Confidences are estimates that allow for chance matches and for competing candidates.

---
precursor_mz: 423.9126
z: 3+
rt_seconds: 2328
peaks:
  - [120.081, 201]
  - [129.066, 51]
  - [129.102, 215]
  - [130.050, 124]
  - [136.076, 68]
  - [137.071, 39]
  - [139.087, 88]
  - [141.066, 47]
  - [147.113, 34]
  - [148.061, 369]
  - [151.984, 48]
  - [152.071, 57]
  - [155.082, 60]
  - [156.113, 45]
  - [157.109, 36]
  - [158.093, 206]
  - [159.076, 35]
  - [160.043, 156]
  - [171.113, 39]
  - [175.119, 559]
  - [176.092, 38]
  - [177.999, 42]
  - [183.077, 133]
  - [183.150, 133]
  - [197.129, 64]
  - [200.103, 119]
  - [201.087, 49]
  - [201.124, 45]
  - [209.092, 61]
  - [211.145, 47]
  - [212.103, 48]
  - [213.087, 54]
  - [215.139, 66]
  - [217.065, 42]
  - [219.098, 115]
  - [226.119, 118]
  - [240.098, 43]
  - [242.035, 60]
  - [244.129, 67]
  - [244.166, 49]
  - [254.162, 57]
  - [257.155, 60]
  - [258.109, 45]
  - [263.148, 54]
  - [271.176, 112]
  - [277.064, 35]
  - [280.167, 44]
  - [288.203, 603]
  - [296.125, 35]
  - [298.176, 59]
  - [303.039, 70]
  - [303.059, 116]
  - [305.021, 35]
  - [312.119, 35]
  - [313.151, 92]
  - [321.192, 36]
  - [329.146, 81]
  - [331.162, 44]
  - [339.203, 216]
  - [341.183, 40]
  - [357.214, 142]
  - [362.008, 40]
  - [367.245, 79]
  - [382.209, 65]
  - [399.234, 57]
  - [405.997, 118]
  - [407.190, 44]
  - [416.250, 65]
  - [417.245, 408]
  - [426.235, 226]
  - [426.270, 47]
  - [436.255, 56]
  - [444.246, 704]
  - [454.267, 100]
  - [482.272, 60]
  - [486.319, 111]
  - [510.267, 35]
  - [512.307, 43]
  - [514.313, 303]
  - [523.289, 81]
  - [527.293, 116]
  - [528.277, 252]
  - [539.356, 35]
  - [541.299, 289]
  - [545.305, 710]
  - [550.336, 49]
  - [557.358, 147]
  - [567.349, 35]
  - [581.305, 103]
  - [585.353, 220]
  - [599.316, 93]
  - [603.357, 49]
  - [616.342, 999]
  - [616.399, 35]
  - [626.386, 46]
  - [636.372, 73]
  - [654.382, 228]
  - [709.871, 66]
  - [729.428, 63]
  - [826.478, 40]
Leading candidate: DKLSPLAQELR
ID confidence: firm
Modifications: none; Explained intensity: 59%; Bonds covered: 9 of 10; Source protein: Apolipoprotein A-I (APOA1, P15497); Precursor neutral mass: 1268.716 Da; Stretches of unproven order: D1-K2
Peak labels:
157.109  y1-H2O
158.093  y1-NH3
175.119  y1
183.150  int(PL-CO)
200.103  int(AQ)
201.124  int(LS)
211.145  int(PL)
226.119  b2-H2O
240.098  int(QE-H2O)
244.129  b2
258.109  int(QE)
271.176  y2-NH3
280.167  int(LSP-H2O)
288.203  y2
298.176  int(LSP)
329.146  int(AQE)
339.203  b3-H2O
357.214  b3
399.234  y3-H2O
416.250  a4
417.245  y3
426.235  b4-H2O
426.270  int(KLSP)
444.246  b4
523.289  b5-H2O
527.293  y4-H2O
528.277  y4-NH3
541.299  b5
545.305  y4
599.316  y5-NH3
616.342  y5
626.386  a6
636.372  b6-H2O
654.382  b6
729.428  y6
826.478  y7

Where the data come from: The specimen is from Homo sapiens. Sample conditions: material: organoid conditioned medium; treatment: forskolin; dose: 10 µM; time: 24 h secretion after 5 days differentiation; extract: 10 kDa filtrate, endogenous peptides. Enzymatic digestion was performed using trypsin. For these measurements the instrument was Q Exactive HF and fragmentation was done by HCD.